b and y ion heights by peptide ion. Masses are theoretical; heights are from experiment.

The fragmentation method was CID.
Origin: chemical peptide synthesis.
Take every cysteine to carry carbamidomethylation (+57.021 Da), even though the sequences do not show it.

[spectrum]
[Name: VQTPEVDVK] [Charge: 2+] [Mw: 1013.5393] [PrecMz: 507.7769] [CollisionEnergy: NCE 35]
- 228.134(380) "b2"
- 246.181(140) "y2"
- 329.182(220) "b3"
- 361.208(20) "y3"
- 394.213(20) "y7++"
- 458.243(50) "y8++"
- 460.277(20) "y4"
- 654.346(20) "b6"
- 686.372(470) "y6"
- 769.373(110) "b7"
- 787.420(1000) "y7"
- 868.441(20) "b8"

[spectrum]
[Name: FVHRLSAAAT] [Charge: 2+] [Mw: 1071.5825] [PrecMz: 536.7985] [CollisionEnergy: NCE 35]
- 247.144(10) "b2"
- 327.198(50) "b5++"
- 345.201(20) "y7++"
- 370.714(10) "b6++"
- 384.203(30) "b3"
- 406.232(40) "b7++"
- 413.730(160) "y8++"
- 420.209(20) "y5"
- 441.751(320) "b8++"
- 463.264(80) "y9++"
- 477.269(1000) "b9++"
- 653.388(30) "b5"
- 689.394(40) "y7"
- 740.420(50) "b6"
- 811.457(50) "b7"
- 826.453(60) "y8"
- 882.494(60) "b8"
- 953.532(40) "b9"

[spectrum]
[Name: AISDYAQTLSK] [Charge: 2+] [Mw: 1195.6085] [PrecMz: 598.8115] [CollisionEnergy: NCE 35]
- 185.128(90) "b2"
- 234.145(80) "y2"
- 272.160(30) "b3"
- 347.229(30) "y3"
- 387.187(50) "b4"
- 448.277(140) "y4"
- 506.751(190) "y9++"
- 550.251(130) "b5"
- 563.293(30) "y10++"
- 576.335(140) "y5"
- 621.288(70) "b6"
- 647.372(250) "y6"
- 749.346(100) "b7"
- 810.436(140) "y7"
- 850.394(40) "b8"
- 925.463(130) "y8"
- 963.478(140) "b9"
- 1012.495(1000) "y9"
- 1050.510(50) "b10"

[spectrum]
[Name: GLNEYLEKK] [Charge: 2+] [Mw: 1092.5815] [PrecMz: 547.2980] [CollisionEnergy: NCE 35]
- 171.113(50) "b2"
- 275.208(340) "y2"
- 285.156(70) "b3"
- 404.250(110) "y3"
- 405.224(20) "y6++"
- 414.198(90) "b4"
- 462.245(1000) "y7++"
- 517.334(200) "y4"
- 518.787(130) "y8++"
- 577.262(70) "b5"
- 680.398(500) "y5"
- 690.346(90) "b6"
- 809.440(280) "y6"
- 819.388(230) "b7"
- 923.483(520) "y7"
- 947.483(50) "b8"

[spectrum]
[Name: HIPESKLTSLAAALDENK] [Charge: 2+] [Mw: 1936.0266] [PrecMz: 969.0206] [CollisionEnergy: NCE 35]
- 390.198(30) "y3"
- 477.246(30) "b4"
- 497.272(20) "b9++"
- 505.225(80) "y4"
- 564.278(40) "b5"
- 566.796(10) "y11++"
- 618.309(60) "y5"
- 623.338(10) "y12++"
- 624.851(30) "b12++"
- 687.385(40) "y13++"
- 689.346(70) "y6"
- 692.373(60) "b6"
- 730.901(70) "y14++"
- 760.384(110) "y7"
- 774.425(30) "b15++"
- 795.423(40) "y15++"
- 805.457(50) "b7"
- 831.421(140) "y8"
- 843.949(1000) "y16++"
- 895.968(90) "b17++"
- 900.491(150) "y17++"
- 906.504(70) "b8"
- 944.505(60) "y9"
- 993.536(20) "b9"
- 1031.537(90) "y10"
- 1106.620(70) "b10"
- 1132.584(150) "y11"
- 1177.658(40) "b11"
- 1245.668(90) "y12"
- 1248.695(40) "b12"
- 1319.732(40) "b13"
- 1373.763(20) "y13"
- 1432.816(60) "b14"
- 1460.796(50) "y14"
- 1547.843(70) "b15"
- 1676.885(20) "b16"
- 1686.891(740) "y16"

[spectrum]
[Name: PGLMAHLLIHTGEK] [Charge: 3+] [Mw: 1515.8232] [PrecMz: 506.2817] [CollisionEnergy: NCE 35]
- 268.166(95) "b3"
- 304.155(428) "b6++"
- 333.177(48) "y3"
- 342.687(48) "y6++"
- 360.697(428) "b7++"
- 399.206(95) "b4"
- 417.239(190) "b8++"
- 434.225(143) "y4"
- 455.771(286) "y8++"
- 470.243(238) "b5"
- 473.781(143) "b9++"
- 524.301(143) "y9++"
- 542.310(95) "b10++"
- 559.819(190) "y10++"
- 571.283(286) "y5"
- 592.834(143) "b11++"
- 607.302(428) "b6"
- 625.340(428) "y11++"
- 681.882(571) "y12++"
- 684.367(476) "y6"
- 685.866(476) "b13++"
- 710.392(1000) "y13++"
- 720.386(190) "b7"
- 797.452(428) "y7"
- 833.470(95) "b8"
- 910.536(143) "y8"

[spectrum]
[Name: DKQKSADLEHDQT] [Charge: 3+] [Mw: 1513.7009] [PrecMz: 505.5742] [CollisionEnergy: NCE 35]
- 244.129(79) "b2"
- 248.124(53) "y2"
- 294.161(26) "b5++"
- 329.680(53) "b6++"
- 363.151(53) "y3"
- 372.188(53) "b3"
- 387.193(211) "b7++"
- 429.185(263) "y7++"
- 443.735(79) "b8++"
- 464.704(79) "y8++"
- 500.210(342) "y4"
- 572.267(53) "y10++"
- 576.786(290) "b10++"
- 629.253(105) "y5"
- 634.299(1000) "b11++"
- 636.297(158) "y11++"
- 658.352(53) "b6"
- 698.329(790) "b12++"
- 700.344(53) "y12++"
- 742.337(105) "y6"
- 773.379(26) "b7"
- 857.364(53) "y7"

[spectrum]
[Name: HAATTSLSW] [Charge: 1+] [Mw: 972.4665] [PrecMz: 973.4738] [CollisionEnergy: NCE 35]
- 292.129(20) "y2"
- 381.188(60) "b4"
- 405.213(20) "y3"
- 482.236(130) "b5"
- 492.245(30) "y4"
- 569.268(180) "b6"
- 593.293(60) "y5"
- 682.352(940) "b7"
- 694.341(60) "y6"
- 765.378(130) "y7"
- 769.384(1000) "b8"
- 836.415(30) "y8"

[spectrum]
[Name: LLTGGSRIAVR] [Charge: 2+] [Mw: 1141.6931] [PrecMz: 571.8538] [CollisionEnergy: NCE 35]
- 175.119(360) "y1"
- 227.175(60) "b2"
- 274.187(70) "y2"
- 307.708(20) "y5++"
- 328.223(130) "b3"
- 343.203(20) "b7++"
- 345.224(50) "y3"
- 351.224(30) "y6++"
- 379.735(30) "y7++"
- 385.245(50) "b4"
- 399.745(50) "b8++"
- 408.246(10) "y8++"
- 435.264(110) "b9++"
- 442.266(30) "b5"
- 458.309(130) "y4"
- 458.770(60) "y9++"
- 484.798(50) "b10++"
- 515.312(70) "y10++"
- 529.298(40) "b6"
- 614.410(10) "y5"
- 685.399(240) "b7"
- 701.442(40) "y6"
- 758.463(40) "y7"
- 798.483(410) "b8"
- 815.485(20) "y8"
- 869.520(770) "b9"
- 916.532(150) "y9"
- 968.589(1000) "b10"

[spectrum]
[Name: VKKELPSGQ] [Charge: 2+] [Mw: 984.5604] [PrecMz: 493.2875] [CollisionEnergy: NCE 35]
- 147.076(30) "y1"
- 204.098(90) "y2"
- 228.171(110) "b2"
- 243.158(10) "b4++"
- 291.130(20) "y3"
- 356.266(20) "b3"
- 388.183(1000) "y4"
- 391.742(60) "b7++"
- 420.253(30) "b8++"
- 443.753(410) "y8++"
- 485.308(740) "b4"
- 501.267(140) "y5"
- 598.392(790) "b5"
- 630.309(40) "y6"
- 695.445(50) "b6"
- 758.404(340) "y7"
- 782.477(100) "b7"
- 839.499(110) "b8"
- 886.499(20) "y8"

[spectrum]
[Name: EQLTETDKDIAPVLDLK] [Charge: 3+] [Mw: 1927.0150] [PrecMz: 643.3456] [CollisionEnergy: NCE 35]
- 258.108(20) "b2"
- 260.197(80) "y2"
- 342.718(290) "y6++"
- 371.193(20) "b3"
- 375.224(20) "y3"
- 378.237(120) "y7++"
- 434.779(20) "y8++"
- 473.230(20) "b8++"
- 488.308(50) "y4"
- 492.292(20) "y9++"
- 530.743(30) "b9++"
- 556.340(40) "y10++"
- 587.376(110) "y5"
- 601.283(20) "b5"
- 613.853(400) "y11++"
- 622.804(130) "b11++"
- 664.377(50) "y12++"
- 684.429(1000) "y6"
- 702.330(20) "b6"
- 728.898(60) "y13++"
- 755.466(330) "y7"
- 779.422(50) "y14++"
- 817.357(20) "b7"
- 834.920(40) "b15++"
- 835.964(150) "y15++"
- 868.550(40) "y8"
- 983.577(20) "y9"
- 1060.479(10) "b9"
- 1226.699(120) "y11"
- 1244.600(30) "b11"